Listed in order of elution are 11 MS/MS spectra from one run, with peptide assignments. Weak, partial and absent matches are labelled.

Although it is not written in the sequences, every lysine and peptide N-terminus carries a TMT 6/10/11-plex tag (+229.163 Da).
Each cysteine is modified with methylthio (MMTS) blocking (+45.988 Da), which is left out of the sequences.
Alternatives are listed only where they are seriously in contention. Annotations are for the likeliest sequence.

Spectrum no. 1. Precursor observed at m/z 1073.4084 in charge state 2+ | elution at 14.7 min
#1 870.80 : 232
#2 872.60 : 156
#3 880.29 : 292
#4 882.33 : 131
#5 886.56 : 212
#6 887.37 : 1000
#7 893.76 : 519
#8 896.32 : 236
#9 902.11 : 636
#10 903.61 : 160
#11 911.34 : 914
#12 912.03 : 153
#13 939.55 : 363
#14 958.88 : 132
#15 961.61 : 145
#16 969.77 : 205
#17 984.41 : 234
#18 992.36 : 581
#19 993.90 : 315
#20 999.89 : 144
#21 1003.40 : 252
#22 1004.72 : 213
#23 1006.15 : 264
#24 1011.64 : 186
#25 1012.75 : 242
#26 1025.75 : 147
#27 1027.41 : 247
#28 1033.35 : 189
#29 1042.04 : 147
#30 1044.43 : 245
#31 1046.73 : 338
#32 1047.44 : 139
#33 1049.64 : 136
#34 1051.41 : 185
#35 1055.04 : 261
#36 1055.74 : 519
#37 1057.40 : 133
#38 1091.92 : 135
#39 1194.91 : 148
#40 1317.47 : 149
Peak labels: nothing assigned
ID: no reliable match

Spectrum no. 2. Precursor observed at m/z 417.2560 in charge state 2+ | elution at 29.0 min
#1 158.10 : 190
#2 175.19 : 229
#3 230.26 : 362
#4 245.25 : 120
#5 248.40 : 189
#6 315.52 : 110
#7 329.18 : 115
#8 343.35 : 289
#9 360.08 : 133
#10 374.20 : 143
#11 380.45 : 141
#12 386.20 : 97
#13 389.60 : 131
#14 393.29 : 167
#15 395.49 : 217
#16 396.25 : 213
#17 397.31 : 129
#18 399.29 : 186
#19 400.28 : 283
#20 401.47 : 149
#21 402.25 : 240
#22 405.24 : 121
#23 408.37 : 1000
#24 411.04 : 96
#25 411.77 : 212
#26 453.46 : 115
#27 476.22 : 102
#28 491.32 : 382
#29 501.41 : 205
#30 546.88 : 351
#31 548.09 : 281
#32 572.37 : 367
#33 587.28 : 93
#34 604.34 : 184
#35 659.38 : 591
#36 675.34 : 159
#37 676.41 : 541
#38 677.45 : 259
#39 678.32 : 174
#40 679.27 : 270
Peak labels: nothing assigned
ID: not identified

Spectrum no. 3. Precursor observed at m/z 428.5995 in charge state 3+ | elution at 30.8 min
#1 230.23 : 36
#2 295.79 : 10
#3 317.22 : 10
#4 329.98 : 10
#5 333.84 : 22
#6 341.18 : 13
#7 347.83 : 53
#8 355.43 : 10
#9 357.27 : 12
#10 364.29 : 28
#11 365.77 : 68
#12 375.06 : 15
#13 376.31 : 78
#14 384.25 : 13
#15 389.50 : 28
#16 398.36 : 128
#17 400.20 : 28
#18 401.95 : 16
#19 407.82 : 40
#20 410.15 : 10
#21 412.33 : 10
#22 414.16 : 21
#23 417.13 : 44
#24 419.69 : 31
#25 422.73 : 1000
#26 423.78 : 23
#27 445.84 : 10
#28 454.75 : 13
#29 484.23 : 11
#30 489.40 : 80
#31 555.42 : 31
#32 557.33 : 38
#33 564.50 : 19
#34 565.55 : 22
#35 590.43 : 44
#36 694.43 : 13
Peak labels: b4(2+) at 347.83, y4(2+) at 364.29, y1 at 376.31, b5(2+) at 398.36, prec-H2O(3+) at 422.73, y2 at 489.40, b3 at 557.33, y3 at 590.43
ID: QAQHTLK
Estimated confidence: 90%
Intensity explained: 71%

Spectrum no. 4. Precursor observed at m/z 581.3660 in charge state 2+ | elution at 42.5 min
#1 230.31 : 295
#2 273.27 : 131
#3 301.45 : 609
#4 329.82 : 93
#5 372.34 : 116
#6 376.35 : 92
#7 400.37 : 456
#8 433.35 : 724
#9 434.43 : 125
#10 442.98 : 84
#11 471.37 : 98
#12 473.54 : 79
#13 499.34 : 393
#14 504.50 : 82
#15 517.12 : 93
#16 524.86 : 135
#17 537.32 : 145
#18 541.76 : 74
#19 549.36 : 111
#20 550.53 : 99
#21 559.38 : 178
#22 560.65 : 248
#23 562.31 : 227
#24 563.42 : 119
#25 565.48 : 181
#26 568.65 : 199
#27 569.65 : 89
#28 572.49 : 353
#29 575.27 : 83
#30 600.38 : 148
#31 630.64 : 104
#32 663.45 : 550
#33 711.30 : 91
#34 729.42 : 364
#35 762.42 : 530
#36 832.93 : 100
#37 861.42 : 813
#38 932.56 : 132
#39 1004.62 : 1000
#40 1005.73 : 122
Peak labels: a1 at 273.27, a2 at 372.34, y1 at 376.35, b2 at 400.37, y2 at 433.35, y2 13C at 434.43, a3 at 471.37, b3 at 499.34, y3 at 562.31, prec-H2O(2+) at 572.49, b4 at 600.38, y4 at 663.45, b5 at 729.42, y5 at 762.42, y6 at 861.42
ID: AVVTEGK
Estimated confidence: 95%
Intensity explained: 53%; Source protein: Calsyntenin-2 (CLSTN2, Q9H4D0); Position in protein: 167-173; Species: Homo sapiens

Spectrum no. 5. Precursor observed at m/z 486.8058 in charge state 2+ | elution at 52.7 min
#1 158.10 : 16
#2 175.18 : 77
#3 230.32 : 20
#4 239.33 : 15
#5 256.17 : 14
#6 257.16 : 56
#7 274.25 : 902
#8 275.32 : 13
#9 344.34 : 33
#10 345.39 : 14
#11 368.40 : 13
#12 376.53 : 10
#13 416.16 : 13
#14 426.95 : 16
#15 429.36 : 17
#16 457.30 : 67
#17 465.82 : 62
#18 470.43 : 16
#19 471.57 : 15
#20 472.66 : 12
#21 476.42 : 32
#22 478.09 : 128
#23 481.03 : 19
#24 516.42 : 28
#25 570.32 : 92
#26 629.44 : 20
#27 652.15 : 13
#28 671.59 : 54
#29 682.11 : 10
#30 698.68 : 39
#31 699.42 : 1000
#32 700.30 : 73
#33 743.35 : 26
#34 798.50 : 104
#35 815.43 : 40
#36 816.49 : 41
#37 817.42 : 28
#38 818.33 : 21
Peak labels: nothing assigned
ID: no confident match

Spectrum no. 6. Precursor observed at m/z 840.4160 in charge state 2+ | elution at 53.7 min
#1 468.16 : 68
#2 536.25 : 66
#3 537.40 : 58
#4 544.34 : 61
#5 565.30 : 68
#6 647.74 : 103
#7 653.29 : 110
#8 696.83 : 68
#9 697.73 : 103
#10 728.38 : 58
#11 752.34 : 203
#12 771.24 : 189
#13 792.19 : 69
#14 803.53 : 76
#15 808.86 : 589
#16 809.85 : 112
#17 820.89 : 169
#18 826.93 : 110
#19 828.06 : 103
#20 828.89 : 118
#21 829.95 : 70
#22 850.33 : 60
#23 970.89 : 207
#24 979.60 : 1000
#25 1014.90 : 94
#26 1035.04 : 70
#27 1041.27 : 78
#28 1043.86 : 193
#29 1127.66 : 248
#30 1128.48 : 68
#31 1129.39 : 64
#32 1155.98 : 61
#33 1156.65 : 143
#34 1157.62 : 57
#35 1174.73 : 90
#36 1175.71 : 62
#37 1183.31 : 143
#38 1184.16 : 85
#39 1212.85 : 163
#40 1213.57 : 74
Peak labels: nothing assigned
ID: unassigned

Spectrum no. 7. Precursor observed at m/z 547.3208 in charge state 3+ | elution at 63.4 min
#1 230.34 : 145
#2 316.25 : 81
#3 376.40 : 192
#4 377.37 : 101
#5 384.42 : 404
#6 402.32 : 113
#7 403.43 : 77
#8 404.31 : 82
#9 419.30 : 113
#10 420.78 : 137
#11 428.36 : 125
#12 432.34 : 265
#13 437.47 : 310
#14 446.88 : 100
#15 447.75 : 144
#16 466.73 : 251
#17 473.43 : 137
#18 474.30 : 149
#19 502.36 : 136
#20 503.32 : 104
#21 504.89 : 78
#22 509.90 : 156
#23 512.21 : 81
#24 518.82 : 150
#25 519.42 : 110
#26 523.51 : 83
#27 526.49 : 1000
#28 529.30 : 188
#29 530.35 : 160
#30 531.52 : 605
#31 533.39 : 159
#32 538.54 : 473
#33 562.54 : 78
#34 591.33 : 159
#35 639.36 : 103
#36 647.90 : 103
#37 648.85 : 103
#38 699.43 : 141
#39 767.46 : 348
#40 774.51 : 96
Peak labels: nothing assigned
ID: unassigned

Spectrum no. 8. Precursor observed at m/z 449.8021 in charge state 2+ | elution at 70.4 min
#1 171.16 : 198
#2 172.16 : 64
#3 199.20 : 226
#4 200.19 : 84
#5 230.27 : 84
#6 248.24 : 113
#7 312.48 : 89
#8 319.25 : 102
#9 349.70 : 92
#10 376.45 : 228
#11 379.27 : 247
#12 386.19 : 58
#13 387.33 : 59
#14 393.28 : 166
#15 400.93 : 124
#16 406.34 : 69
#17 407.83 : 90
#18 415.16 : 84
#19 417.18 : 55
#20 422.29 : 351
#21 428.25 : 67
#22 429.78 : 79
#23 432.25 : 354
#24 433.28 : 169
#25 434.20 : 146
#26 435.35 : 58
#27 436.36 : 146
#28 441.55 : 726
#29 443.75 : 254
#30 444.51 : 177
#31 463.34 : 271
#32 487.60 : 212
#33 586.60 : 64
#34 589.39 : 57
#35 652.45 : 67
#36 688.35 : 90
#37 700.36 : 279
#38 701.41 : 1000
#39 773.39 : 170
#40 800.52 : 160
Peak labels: nothing assigned
ID: no reliable match

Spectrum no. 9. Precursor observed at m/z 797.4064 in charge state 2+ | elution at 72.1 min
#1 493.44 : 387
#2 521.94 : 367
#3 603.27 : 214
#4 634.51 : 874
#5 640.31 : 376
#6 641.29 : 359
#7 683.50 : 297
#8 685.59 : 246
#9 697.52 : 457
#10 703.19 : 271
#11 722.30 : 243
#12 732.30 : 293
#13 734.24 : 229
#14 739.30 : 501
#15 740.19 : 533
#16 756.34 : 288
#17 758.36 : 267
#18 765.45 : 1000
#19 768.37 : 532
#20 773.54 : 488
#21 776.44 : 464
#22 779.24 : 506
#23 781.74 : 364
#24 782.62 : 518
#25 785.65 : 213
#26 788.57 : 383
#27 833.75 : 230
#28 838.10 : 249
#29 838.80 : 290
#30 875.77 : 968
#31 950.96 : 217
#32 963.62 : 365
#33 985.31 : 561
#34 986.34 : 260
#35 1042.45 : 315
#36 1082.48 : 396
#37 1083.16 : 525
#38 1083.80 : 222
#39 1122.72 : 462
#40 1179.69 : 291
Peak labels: nothing assigned
ID: no confident match

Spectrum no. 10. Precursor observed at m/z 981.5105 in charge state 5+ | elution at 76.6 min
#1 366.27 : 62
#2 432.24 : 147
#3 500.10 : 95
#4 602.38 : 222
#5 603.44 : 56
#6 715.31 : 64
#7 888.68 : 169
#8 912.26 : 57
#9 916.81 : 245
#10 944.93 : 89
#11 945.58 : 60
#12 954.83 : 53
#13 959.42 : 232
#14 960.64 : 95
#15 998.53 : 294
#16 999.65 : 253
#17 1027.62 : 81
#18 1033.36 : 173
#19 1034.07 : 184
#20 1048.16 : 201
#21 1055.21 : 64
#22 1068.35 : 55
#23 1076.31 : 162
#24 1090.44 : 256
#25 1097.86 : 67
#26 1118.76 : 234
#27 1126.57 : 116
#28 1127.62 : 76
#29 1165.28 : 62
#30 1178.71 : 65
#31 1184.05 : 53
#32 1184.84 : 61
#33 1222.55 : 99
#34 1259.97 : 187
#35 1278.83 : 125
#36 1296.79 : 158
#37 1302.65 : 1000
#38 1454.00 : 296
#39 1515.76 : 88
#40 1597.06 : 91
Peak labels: nothing assigned
ID: not identified

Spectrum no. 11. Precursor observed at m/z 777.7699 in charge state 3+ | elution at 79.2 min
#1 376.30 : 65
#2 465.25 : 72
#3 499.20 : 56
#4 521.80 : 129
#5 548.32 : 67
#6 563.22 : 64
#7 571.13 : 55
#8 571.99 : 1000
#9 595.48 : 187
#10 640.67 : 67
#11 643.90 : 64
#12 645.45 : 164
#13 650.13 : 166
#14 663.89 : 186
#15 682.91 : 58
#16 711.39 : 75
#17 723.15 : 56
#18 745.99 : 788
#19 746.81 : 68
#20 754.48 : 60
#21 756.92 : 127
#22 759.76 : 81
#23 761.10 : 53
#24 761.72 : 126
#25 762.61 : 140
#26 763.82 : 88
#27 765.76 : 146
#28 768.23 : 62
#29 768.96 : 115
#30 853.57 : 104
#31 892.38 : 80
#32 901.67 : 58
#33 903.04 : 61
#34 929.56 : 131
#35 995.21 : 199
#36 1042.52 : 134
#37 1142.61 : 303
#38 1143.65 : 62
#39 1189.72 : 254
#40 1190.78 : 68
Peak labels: nothing assigned
ID: no peptide assigned

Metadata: The sample derives from Homo sapiens. Protease used: trypsin. Measured on Orbitrap Fusion Lumos (CID). Fragment masses are of low resolution, good to about 0.5 m/z.